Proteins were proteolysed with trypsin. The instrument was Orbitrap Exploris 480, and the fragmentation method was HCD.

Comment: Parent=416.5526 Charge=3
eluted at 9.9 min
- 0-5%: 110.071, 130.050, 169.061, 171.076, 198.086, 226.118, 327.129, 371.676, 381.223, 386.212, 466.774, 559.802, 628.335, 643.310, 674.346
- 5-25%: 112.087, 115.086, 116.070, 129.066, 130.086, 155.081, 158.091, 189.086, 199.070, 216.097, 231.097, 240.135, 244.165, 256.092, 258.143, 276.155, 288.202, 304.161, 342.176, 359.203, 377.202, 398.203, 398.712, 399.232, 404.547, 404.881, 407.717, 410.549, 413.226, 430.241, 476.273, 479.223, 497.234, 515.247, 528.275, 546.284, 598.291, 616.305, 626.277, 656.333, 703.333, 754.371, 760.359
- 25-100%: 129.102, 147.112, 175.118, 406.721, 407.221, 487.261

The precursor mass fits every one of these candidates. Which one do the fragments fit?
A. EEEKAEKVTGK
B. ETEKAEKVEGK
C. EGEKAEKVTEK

Answer: C

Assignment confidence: very high
Assignments:
- 129.102: y1-H2O
- 147.112: y1
- 377.202: y3
- 130.086: y1-NH3
- 410.549: p-H2O^3+
- 476.273: y4
- 497.234: b5-H2O
- 626.277: b6-H2O
- 258.143: y2-H2O
- 276.155: y2
- 754.371: b7-H2O
- 515.247: b5
- 466.774: y8^2+
- 169.061: b2-H2O
- 559.802: y10^2+